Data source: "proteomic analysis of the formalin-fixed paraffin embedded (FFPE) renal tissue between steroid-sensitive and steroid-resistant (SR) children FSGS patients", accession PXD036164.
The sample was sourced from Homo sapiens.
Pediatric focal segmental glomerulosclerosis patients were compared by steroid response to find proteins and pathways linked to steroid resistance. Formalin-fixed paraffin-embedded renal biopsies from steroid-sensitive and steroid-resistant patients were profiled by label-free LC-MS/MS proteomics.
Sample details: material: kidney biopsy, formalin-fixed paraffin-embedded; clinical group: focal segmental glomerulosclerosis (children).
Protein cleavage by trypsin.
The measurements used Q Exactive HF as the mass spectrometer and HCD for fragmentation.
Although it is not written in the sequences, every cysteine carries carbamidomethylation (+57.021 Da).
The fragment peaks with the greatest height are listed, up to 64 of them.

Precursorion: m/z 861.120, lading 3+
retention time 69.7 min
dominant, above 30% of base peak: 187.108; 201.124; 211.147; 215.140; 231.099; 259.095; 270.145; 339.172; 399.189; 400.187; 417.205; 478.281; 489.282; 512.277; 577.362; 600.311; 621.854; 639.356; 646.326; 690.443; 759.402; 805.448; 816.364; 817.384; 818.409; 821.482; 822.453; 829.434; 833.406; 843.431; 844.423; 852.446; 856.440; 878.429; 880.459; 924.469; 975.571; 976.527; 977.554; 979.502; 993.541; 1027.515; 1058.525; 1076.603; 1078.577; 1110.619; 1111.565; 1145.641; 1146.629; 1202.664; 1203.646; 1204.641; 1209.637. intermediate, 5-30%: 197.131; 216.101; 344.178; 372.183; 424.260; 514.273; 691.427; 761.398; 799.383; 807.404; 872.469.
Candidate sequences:
1) SVTELNGDIITNTM[+15.9949]TLGDIVFK[+27.9949]R | 0.40
2) anything else | 0.60
Identified fragments:
187.11	b2
270.15	b3-H2O
399.19	b4-H2O
400.19	int LNGD
417.21	b4
478.28	y3
512.28	b5-H2O
690.44	y5
761.40	y13-H2O²⁺
805.45	y6
816.36	b8
818.41	y14-NH3²⁺
975.57	y8
1076.60	y9